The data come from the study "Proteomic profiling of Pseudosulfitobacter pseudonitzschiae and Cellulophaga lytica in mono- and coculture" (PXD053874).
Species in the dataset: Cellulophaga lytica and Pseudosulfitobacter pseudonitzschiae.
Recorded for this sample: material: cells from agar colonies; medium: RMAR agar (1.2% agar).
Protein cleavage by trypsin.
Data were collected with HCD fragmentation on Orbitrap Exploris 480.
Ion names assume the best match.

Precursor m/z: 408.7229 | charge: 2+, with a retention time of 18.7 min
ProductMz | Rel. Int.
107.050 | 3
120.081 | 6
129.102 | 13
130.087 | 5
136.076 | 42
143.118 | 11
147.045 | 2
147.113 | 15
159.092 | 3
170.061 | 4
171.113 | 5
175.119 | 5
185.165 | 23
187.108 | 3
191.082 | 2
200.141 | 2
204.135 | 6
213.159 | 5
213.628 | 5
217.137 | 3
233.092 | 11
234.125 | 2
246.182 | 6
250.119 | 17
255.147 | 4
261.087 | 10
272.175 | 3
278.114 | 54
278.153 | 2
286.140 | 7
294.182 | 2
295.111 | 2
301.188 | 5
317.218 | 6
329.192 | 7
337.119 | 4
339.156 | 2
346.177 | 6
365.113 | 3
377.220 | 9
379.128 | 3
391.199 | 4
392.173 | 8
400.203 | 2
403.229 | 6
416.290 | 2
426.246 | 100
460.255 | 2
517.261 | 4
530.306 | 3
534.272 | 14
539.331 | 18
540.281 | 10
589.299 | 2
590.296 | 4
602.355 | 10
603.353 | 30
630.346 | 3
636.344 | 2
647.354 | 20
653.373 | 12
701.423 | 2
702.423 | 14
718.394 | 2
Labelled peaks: 136.08 is immonium Y | 175.12 is y1 | 213.63 is y4 2+ | 250.12 is a2 | 255.15 is y2-NH3 | 261.09 is b2-NH3 | 272.18 is y2 | 278.11 is b2 | 329.19 is y3 | 391.20 is b3 | 400.20 is precursor-NH3 2+ | 426.25 is y4 | 539.33 is y5 | 636.34 is y6-NH3 | 653.37 is y6
Ranking:
  YNIPGPR	near certain
Chemical formula: C37H57N11O10
Explained intensity: 47%
Cleavages seen: 6 of 6
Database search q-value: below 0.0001
Observed mass: 815.431 Da
Order not shown by the fragments: none
Likely interfering peptide: IVGEVLGK [z=2] - 147.11 is y1 | 204.14 is y2 | 213.16 is b2 | 317.22 is y3 | 416.29 is y4 | 602.36 is y6 | 701.42 is y7